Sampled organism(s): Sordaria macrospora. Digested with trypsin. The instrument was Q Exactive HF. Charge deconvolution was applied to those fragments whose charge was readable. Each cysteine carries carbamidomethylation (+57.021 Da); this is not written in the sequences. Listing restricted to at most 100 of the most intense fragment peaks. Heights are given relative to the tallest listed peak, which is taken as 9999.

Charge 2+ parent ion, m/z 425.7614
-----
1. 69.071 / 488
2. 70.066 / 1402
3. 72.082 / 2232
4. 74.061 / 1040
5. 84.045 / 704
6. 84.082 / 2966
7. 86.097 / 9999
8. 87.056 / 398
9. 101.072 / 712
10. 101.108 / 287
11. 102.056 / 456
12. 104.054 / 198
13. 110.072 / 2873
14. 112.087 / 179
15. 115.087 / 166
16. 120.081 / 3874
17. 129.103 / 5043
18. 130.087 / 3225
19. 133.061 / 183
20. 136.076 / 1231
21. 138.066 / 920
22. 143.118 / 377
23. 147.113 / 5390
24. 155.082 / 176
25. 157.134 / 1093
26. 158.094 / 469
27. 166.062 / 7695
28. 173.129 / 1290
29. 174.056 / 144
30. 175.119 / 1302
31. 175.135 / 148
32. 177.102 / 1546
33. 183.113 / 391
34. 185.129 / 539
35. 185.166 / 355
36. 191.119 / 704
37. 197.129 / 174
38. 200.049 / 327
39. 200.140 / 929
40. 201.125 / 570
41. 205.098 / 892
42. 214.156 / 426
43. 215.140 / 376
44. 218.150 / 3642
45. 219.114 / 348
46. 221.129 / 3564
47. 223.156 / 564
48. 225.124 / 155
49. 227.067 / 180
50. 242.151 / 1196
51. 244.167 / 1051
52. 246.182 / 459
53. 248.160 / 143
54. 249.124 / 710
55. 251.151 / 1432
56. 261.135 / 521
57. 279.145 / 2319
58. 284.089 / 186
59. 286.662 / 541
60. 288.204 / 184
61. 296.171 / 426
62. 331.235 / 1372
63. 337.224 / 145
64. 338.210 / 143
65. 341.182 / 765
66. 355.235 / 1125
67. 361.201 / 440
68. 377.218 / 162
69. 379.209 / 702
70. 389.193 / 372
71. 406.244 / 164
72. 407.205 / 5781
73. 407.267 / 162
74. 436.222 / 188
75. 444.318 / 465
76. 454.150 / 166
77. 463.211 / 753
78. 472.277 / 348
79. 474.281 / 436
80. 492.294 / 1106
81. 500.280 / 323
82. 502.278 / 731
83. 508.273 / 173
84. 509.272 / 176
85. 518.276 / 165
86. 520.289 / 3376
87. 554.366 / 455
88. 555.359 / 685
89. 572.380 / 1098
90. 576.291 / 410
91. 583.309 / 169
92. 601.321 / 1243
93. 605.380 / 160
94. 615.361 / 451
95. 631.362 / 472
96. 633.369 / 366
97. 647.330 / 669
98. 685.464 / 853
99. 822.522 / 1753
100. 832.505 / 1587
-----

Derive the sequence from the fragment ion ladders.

The neutral mass is 849.508 Da for the 2+ precursor at m/z 425.7614.

y-ion series, C-terminus onward, starting at 19.018 (water plus a proton):
y1 147.113: +128.095 = K
y2 218.150: +71.037 = A
y3 331.235: +113.085 = L/I
y4 444.318: +113.083 = L/I
y5 572.380: +128.062 = Q
y6 685.464: +113.084 = L/I
Taking the last y ion from MH+ leaves 165.05 = H with the terminal +27.99

The b ions, taken from the N-terminus, build up from a proton (1.007):
b1 166.062: +165.055 = H with the terminal +27.99
b2 279.145: +113.083 = L/I
b3 407.205: +128.060 = Q
b4 520.289: +113.084 = L/I
b5 633.369: +113.080 = L/I
MH+ minus water minus the last b ion: 199.14 = a gap that may be A + K (this step gives no order)

So the match is [Formyl]-HIQIIAK, and its mass works out to 849.507 Da. The mass differences alone cannot distinguish L from I.

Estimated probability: 0.90
Peak identities: 84.05 (imm. Q-17) | 84.08 (imm. K-17) | 86.10 (imm. L/I) | 101.07 (imm. Q) | 101.11 (imm. K) | 110.07 (imm. H) | 129.10 (y1-18) | 130.09 (y1-17) | 138.07 (a1) | 147.11 (y1) | 157.13 (int(IA-28)) | 166.06 (b1) | 185.13 (int(IA)) | 200.14 (y2-18) | 201.13 (y2-17) | 214.16 (int(IQ-28)) | 218.15 (y2) | 242.15 (int(IQ)) | 251.15 (a2) | 261.14 (b2-18) | 279.15 (b2) | 331.24 (y3) | 355.24 (int(IQI)) | 379.21 (a3) | 389.19 (b3-18) | 407.21 (b3) | 444.32 (y4) | 492.29 (a4) | 502.28 (b4-18) | 520.29 (b4) | 572.38 (y5) | 605.38 (a5) | 615.36 (b5-18) | 633.37 (b5) | 685.46 (y6)